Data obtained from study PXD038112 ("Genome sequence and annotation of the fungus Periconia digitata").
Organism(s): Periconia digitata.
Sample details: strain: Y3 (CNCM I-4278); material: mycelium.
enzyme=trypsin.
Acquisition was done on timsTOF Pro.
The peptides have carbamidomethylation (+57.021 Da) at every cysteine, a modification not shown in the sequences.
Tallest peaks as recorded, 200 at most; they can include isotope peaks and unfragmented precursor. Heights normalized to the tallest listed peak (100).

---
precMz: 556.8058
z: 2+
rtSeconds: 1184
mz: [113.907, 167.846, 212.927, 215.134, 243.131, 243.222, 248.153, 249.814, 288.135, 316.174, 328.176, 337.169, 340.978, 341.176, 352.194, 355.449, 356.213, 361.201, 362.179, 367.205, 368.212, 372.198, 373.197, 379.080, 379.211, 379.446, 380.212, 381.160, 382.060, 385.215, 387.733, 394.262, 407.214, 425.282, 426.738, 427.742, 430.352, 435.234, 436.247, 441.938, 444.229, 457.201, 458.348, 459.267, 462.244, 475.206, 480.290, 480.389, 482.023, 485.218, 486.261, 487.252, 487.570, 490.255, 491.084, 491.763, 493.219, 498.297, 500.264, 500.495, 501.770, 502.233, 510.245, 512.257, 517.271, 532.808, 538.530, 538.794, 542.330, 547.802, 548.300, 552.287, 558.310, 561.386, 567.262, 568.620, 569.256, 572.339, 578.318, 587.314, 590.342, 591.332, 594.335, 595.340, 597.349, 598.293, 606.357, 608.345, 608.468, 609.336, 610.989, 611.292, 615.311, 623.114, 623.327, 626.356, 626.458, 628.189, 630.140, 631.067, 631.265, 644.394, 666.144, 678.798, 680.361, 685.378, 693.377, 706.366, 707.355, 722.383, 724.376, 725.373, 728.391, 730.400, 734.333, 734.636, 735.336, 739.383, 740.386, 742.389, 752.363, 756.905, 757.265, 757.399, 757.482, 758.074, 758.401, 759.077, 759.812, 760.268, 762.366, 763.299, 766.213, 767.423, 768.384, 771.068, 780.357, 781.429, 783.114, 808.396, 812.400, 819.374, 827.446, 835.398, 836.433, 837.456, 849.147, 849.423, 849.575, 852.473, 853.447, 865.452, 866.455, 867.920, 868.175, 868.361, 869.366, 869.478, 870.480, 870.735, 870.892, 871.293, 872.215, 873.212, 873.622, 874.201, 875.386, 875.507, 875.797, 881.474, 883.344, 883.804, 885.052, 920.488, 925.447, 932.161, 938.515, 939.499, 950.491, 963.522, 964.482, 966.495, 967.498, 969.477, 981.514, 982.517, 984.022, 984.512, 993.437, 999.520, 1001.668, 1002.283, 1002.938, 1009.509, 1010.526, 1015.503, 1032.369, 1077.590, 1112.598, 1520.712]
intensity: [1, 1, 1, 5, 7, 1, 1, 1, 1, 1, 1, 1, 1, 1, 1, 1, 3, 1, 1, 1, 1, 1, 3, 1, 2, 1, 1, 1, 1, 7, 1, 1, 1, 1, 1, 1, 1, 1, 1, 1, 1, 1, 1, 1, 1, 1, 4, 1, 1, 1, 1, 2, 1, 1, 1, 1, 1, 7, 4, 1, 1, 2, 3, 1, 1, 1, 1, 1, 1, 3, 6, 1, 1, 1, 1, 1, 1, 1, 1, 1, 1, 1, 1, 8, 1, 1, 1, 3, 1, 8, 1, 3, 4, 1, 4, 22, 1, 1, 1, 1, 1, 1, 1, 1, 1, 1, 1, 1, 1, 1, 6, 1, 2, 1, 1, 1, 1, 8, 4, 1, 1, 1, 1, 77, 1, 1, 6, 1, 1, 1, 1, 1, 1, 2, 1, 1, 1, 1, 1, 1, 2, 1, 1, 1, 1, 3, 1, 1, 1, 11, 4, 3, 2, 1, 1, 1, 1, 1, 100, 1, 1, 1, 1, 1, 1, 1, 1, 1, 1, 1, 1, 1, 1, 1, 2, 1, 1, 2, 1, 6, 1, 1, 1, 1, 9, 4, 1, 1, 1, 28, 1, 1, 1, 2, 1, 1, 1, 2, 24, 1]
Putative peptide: LEIMQIHTK
Estimated probability: 99%
Other candidates: none found
Elemental formula: C49H85N13O14S | Calculated monoisotopic mass: 1111.6060 Da | Intensity explained: 76% | Bonds covered: 8 of 8 | Source protein: Cell division control protein 48 (PDIGIT_LOCUS14113, A0A9W4XYZ5) | Residues: 395-403 | Order taken from the database: none
Identified fragments: y7 = 870.480 | y6 = 757.399 | y8 = 999.520 | precursor = 1112.598 | y5 = 626.356 | y7-H2O = 852.473 | y8-H2O = 981.514 | y5-NH3 = 609.336 | y6-H2O = 739.383 | y3 = 385.215 | y4 = 498.297 | b2 = 243.131 | precursor-NH3²⁺ = 548.300 | y6+i = 758.401 | a2 = 215.134 | b5 = 615.311 | y6-H2O+i = 740.386 | y4-H2O = 480.290 | y8²⁺ = 500.264 | y8-H2O+i = 982.517 | y7-NH3 = 853.447 | b7 = 865.452 | internal MQIH = 510.245 | y5-H2O = 608.345 | b3 = 356.213 | a7 = 837.456 | precursor-H2O²⁺ = 547.802 | b7+i = 866.455 | b4 = 487.252 | b6 = 728.391 | y7-H2O²⁺ = 426.738 | y3-H2O = 367.205 | a5 = 587.314 | b5-NH3 = 598.293 | b8 = 966.495 | internal IHT = 352.194 | b8+i = 967.498 | y3-H2O+i = 368.212